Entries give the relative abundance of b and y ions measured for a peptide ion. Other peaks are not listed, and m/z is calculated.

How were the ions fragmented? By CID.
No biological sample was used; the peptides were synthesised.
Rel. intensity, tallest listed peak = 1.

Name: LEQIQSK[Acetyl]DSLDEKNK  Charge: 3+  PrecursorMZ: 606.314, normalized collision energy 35
243.134 / 0.12 [b2]
371.193 / 0.09 [b3]
373.706 / 0.02 [y6++]
389.251 / 0.01 [y3]
417.222 / 0.05 [y7++]
474.735 / 0.02 [y8++]
484.277 / 0.04 [b4]
492.753 / 0.01 [b8++]
518.293 / 0.03 [y4]
536.269 / 0.01 [b9++]
559.788 / 0.03 [y9++]
633.320 / 0.02 [y5]
667.333 / 0.10 [y11++]
723.875 / 0.21 [y12++]
787.905 / 1.00 [y13++]
833.436 / 0.03 [y7]
835.915 / 0.03 [b14++]
852.426 / 0.15 [y14++]
948.463 / 0.01 [y8]
984.500 / 0.01 [b8]

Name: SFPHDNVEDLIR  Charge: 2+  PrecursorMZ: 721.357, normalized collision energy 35
235.108 / 0.02 [b2]
401.287 / 0.03 [y3]
516.314 / 0.02 [y4]
555.781 / 0.06 [y9++]
584.246 / 0.01 [b5]
604.307 / 1.00 [y10++]
645.357 / 0.03 [y5]
677.841 / 0.01 [y11++]
744.425 / 0.01 [y6]
858.468 / 0.04 [y7]
973.495 / 0.09 [y8]
1041.427 / 0.02 [b9]
1110.554 / 0.03 [y9]
1207.607 / 0.03 [y10]

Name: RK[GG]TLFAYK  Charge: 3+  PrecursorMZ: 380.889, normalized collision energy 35
147.113 / 0.08 [y1]
191.110 / 0.03 [y3++]
200.127 / 0.03 [b2++]
250.651 / 0.07 [b3++]
264.644 / 0.47 [y4++]
307.193 / 0.68 [b4++]
310.176 / 0.13 [y2]
321.186 / 0.13 [y5++]
371.710 / 0.25 [y6++]
381.213 / 0.01 [y3]
399.246 / 0.18 [b2]
416.245 / 0.07 [b6++]
497.777 / 0.04 [b7++]
500.294 / 0.11 [b3]
528.282 / 1.00 [y4]
613.378 / 0.18 [b4]
641.366 / 0.09 [y5]
742.413 / 0.01 [y6]

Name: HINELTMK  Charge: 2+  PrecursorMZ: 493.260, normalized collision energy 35
147.113 / 0.03 [y1]
251.150 / 0.31 [b2]
278.153 / 0.10 [y2]
354.687 / 0.02 [b6++]
365.193 / 0.01 [b3]
379.201 / 0.10 [y3]
607.320 / 0.14 [b5]
621.328 / 0.04 [y5]
708.367 / 0.14 [b6]
735.371 / 1.00 [y6]
839.408 / 0.14 [b7]
848.455 / 0.37 [y7]

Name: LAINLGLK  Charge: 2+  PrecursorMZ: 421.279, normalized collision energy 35
147.113 / 0.01 [y1]
185.128 / 0.33 [b2]
260.197 / 0.02 [y2]
298.213 / 0.03 [b3]
317.218 / 0.05 [y3]
329.218 / 0.08 [y6++]
364.737 / 0.02 [y7++]
412.255 / 0.07 [b4]
430.302 / 0.03 [y4]
525.340 / 0.02 [b5]
544.345 / 0.17 [y5]
582.361 / 0.01 [b6]
657.429 / 1.00 [y6]
695.445 / 0.02 [b7]
728.466 / 0.17 [y7]

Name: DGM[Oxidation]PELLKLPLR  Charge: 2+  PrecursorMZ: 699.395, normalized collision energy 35
288.203 / 0.01 [y2]
320.091 / 0.09 [b3]
370.263 / 0.02 [y6++]
385.256 / 0.33 [y3]
426.805 / 0.03 [y7++]
491.326 / 0.02 [y8++]
498.340 / 0.43 [y4]
539.853 / 0.59 [y9++]
546.186 / 0.04 [b5]
555.797 / 0.01 [b10++]
612.339 / 0.02 [b11++]
613.370 / 0.09 [y10++]
626.435 / 0.33 [y5]
641.881 / 1.00 [y11++]
659.271 / 0.15 [b6]
739.519 / 0.27 [y6]
772.355 / 0.13 [b7]
852.603 / 0.15 [y7]
900.450 / 0.03 [b8]
981.646 / 0.03 [y8]
1013.534 / 0.17 [b9]
1078.698 / 0.61 [y9]
1223.670 / 0.05 [b11]
1225.734 / 0.02 [y10]

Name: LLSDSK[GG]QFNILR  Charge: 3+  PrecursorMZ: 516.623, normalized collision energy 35
175.119 / 0.01 [y1]
227.175 / 0.07 [b2]
288.203 / 0.03 [y2]
331.703 / 0.02 [y5++]
395.732 / 0.01 [y6++]
401.287 / 0.03 [y3]
429.234 / 0.02 [b4]
443.735 / 0.09 [b7++]
560.317 / 0.04 [y8++]
617.831 / 0.02 [y9++]
661.347 / 1.00 [y10++]
717.889 / 0.05 [y11++]
790.457 / 0.02 [y6]

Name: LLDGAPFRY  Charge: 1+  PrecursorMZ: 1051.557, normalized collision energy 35
582.303 / 0.02 [y4]
710.362 / 1.00 [y6]
825.389 / 0.03 [y7]
870.483 / 0.07 [b8]

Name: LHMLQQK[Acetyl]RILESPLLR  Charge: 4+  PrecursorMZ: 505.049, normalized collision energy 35
175.119 / 0.05 [y1]
191.599 / 0.01 [b3++]
201.147 / 0.01 [y3++]
249.674 / 0.69 [y4++]
251.150 / 0.15 [b2]
288.203 / 0.22 [y2]
293.190 / 0.34 [y5++]
312.170 / 0.17 [b5++]
357.711 / 0.05 [y6++]
359.871 / 0.03 [b8+++]
366.233 / 0.02 [y9+++]
376.200 / 0.11 [b6++]
382.191 / 0.08 [b3]
397.566 / 0.12 [b9+++]
401.287 / 0.29 [y3]
414.253 / 0.02 [y7++]
435.260 / 0.28 [b10+++]
461.252 / 0.12 [b7++]
465.621 / 0.07 [y11+++]
470.795 / 0.02 [y8++]
478.275 / 0.91 [b11+++]
495.275 / 0.07 [b4]
498.340 / 0.80 [y4]
539.303 / 0.18 [b8++]
546.002 / 0.03 [y13+++]
548.846 / 0.10 [y9++]
577.331 / 0.06 [b14+++]
585.372 / 0.39 [y5]
589.682 / 0.06 [y14+++]
595.845 / 0.55 [b9++]
615.026 / 0.02 [b15+++]
623.333 / 0.09 [b5]
633.898 / 0.16 [y10++]
635.368 / 0.06 [y15+++]
652.387 / 0.50 [b10++]
697.928 / 0.15 [y11++]
714.414 / 0.21 [y6]
716.908 / 1.00 [b11++]
751.392 / 0.23 [b6]
760.424 / 0.79 [b12++]
761.957 / 0.21 [y12++]
827.499 / 0.01 [y7]